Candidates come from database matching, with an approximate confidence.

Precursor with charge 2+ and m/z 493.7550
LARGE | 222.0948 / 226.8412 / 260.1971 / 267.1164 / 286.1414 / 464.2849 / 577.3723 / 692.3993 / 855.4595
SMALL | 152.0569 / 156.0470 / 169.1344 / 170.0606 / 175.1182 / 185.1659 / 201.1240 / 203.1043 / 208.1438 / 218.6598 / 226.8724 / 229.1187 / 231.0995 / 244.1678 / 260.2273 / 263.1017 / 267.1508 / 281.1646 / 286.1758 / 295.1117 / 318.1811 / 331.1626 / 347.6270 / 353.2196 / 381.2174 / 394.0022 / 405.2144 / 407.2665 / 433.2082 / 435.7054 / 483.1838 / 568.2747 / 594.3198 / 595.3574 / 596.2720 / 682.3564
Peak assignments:
* 260.1971 = y2
* 407.2665 = y3
* 464.2849 = y4
* 577.3723 = y5
* 692.3993 = y6
* 855.4595 = y7
* 295.1117 = b2
* 267.1164 = a2
* 201.1240 = int(DL-CO)
* 229.1187 = int(DL)
* 286.1414 = int(DLG)
* 318.1811 = int(LGF)
* 433.2082 = int(DLGF)
Best hit: MYDLGFIK
Confidence: firm, 99%
PTMs: none
Mass error: +1.2 ppm
Share of listed intensity explained: 56%
Cleavages seen: 6 of 7
Taxon: Escherichia coli
Order taken from the database: I7-K8

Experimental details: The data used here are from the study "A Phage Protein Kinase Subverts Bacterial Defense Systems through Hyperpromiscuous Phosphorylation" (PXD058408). Sampled organism(s): Escherichia coli. Proteins were subjected to digestion with trypsin. The fragments were produced by HCD.